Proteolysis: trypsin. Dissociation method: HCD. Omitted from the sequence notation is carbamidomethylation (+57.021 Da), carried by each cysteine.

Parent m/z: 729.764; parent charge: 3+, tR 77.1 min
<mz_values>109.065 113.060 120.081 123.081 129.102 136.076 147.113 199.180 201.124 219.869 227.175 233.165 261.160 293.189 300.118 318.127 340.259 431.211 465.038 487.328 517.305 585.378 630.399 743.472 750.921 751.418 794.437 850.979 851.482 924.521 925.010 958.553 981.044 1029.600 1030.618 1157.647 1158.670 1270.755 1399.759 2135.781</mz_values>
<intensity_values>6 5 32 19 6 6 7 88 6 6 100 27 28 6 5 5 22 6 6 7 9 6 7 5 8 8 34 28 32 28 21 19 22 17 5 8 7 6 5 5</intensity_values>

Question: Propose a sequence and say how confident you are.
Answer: LLLFLSTELQASQILQNKK
Reliability: 99%
Alternative assignments: -

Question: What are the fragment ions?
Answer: 120.08 immonium F, 129.10 y1-H2O, 147.11 y1, 199.18 a2, 201.12 int. LS, 227.18 b2, 233.17 int. LF-CO, 261.16 int. LF, 300.12 int. STE-H2O, 318.13 int. STE, 340.26 b3, 431.21 int. LSTE, 487.33 b4, 517.31 y4, 630.40 y5, 743.47 y6, 750.92 y13++, 751.42 y13++ isotope, 794.44 y14++, 850.98 y15++, 851.48 y15++ isotope, 924.52 y16++, 958.55 y8, 981.04 y17++, 1029.60 y9, 1030.62 b9, 1157.65 y10, 1158.67 b10, 1270.76 y11

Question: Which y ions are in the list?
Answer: y1, y4, y5, y6, y8, y9, y10, y11, y13, y14, y15, y16 and y17.

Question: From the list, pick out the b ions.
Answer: b2, b3, b4, b9 and b10.

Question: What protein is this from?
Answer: Protein FAM98B (FAM98B, Q52LJ0), residues 116 to 134.